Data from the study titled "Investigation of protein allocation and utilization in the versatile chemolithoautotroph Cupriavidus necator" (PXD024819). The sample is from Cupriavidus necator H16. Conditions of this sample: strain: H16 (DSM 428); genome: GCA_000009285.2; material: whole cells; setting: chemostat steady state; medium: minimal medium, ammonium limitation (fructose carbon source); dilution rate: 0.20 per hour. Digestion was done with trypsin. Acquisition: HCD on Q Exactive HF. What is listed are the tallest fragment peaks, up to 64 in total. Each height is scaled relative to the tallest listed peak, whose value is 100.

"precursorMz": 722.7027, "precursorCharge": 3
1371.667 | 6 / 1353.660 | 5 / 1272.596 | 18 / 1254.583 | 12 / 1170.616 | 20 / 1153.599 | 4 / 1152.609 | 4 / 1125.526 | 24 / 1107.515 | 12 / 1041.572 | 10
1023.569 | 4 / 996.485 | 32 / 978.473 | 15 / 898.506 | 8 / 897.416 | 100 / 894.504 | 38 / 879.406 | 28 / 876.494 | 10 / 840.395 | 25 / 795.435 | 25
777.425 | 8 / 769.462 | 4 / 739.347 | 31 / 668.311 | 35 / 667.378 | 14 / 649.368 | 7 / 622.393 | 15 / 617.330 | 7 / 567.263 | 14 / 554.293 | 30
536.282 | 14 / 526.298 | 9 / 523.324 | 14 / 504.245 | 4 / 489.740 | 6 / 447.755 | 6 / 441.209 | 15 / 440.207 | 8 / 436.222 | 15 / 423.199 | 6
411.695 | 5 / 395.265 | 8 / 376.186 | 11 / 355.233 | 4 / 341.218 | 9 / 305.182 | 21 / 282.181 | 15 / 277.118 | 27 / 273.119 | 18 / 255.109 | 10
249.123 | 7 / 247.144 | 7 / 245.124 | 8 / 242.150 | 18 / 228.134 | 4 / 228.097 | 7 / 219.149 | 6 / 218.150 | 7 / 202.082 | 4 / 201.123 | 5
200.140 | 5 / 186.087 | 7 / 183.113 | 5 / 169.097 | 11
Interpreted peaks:
218.150	y2 +AK
305.182	y3 +S
436.222	y4 +M
567.263	y5 +M
668.311	y6 +T
739.347	y7 +A
840.395	y8 +T
897.416	y9 +G
996.485	y10 +V
1125.526	y11 +E
1272.596	y12 +F
1371.667	y13 +V
186.087	b3 +AGG
273.119	b4 +S
441.209	b6 +PA
554.293	b7 +I
667.378	b8 +L
795.435	b9 +Q
894.504	b10 +V
1041.572	b11 +F
1170.616	b12 +E
200.140	y2-H2O
201.123	y2-NH3
411.695	y8-H2O++
879.406	y9-H2O
440.207	y9-H2O++
978.473	y10-H2O
489.740	y10-H2O++
1107.515	y11-H2O
1254.583	y12-H2O
1353.660	y13-H2O
255.109	b4-H2O
423.199	b6-H2O
536.282	b7-H2O
649.368	b8-H2O
777.425	b9-H2O
876.494	b10-H2O
1023.569	b11-H2O
1152.609	b12-H2O
245.124	a4
526.298	a7
169.097	int. PA
202.082	int. GGS
219.149	int. VF-CO
228.134	int. QV
242.150	int. LQ
247.144	int. VF
249.123	int. FE-CO
277.118	int. FE
282.181	int. PAI
341.218	int. LQV
355.233	int. ILQ
376.186	int. VFE
395.265	int. PAIL
504.245	int. QVFE
523.324	int. PAILQ
622.393	int. PAILQV
Peptide: AGGSPAILQVFEVGTATMMSAK
Chance of being right: 99%
Modifications: none
Chemical formula: C94H156N24O30S2
Calculated mass: 2165.0861 Da
Mass error: +0.1 ppm
Matched intensity: 95%
Backbone bonds with an ion: 17 of 21
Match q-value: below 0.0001
Organism: Cupriavidus necator
Neutral mass: 2165.086 Da